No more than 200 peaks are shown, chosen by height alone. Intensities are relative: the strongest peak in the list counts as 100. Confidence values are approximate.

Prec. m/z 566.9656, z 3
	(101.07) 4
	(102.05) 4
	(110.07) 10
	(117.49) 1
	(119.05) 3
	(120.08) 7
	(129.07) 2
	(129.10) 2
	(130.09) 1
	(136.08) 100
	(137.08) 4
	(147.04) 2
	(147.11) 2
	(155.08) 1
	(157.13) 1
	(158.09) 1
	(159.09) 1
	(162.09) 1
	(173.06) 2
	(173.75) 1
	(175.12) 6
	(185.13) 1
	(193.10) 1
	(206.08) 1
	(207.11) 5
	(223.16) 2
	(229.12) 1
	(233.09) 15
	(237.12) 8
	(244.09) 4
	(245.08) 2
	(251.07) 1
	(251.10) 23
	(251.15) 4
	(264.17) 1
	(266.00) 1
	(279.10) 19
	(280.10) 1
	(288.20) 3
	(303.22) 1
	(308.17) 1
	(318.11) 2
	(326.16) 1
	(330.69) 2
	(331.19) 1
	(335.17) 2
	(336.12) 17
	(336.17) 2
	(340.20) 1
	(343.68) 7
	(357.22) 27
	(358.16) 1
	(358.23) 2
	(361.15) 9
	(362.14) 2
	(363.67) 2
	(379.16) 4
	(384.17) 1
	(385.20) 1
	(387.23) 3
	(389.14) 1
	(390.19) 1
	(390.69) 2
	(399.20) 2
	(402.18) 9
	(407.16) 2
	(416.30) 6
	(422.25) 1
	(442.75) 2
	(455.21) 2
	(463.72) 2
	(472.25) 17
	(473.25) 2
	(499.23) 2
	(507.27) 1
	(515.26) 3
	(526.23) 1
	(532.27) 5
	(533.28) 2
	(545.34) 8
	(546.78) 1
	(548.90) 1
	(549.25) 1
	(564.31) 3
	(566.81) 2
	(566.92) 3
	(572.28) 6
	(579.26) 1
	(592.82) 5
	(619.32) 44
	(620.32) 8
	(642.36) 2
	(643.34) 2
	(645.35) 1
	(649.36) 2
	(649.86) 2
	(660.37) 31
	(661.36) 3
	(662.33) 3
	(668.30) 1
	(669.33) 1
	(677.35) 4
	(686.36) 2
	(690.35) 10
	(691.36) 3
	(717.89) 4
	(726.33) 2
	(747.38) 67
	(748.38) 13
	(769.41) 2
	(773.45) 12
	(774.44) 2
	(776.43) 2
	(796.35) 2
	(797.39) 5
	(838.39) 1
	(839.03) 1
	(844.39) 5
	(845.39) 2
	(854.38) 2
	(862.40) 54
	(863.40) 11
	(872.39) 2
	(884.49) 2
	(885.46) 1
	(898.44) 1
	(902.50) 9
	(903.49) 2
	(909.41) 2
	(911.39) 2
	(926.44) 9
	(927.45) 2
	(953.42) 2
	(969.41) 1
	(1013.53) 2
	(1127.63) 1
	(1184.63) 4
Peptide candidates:
  TYHLGPQEIDEIRK	99%
Chemical formula: C75H119N21O24
Calculated monoisotopic mass: 1697.8737 Da
Precursor mass error: +0.8 ppm
Matched intensity: 38%
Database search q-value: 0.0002
Taxon: Saccharomyces cerevisiae
Precursor neutral mass: 1697.875 Da
Residues whose order the peaks leave open: none
Peak identities:
101.07 → immonium Q
102.05 → immonium E
110.07 → immonium H
129.10 → y1-H2O
130.09 → y1-NH3
136.08 → immonium Y
137.08 → immonium Y isotope
147.11 → y1
237.12 → a2
264.17 → y4-H2O++
303.22 → y2
326.16 → b6-H2O++
330.69 → y5++
331.19 → y5++ isotope
335.17 → b6++
358.16 → EID internal
384.17 → b3-H2O
387.23 → y6++
390.19 → b7-H2O++
390.69 → b7-NH3++
399.20 → b7++
402.18 → b3
416.30 → y3
442.75 → y7-H2O++
455.21 → b8-NH3++
463.72 → b8++
507.27 → y8-NH3++
515.26 → b4
533.28 → y13+++
545.34 → y4
564.31 → y9++
572.28 → b5
592.82 → y10++
642.36 → y5-H2O
643.34 → y5-NH3
649.36 → y11++
649.86 → y11++ isotope
660.37 → y5
661.36 → y5 isotope
669.33 → b6
717.89 → y12++
773.45 → y6
797.39 → b7
884.49 → y7-H2O
885.46 → y7-NH3
898.44 → a8
902.50 → y7
909.41 → b8-NH3
926.44 → b8
1013.53 → y8-NH3
1184.63 → y10

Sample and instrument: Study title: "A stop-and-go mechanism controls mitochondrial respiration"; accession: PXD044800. The sample analysed here came from Saccharomyces cerevisiae. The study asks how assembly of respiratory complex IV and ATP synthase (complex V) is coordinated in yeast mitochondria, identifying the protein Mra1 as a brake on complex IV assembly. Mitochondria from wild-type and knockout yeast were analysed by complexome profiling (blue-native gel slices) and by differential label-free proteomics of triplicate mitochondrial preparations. The sample: material: mitochondria. Proteins were subjected to digestion with trypsin. MS/MS acquired on Orbitrap Exploris 480.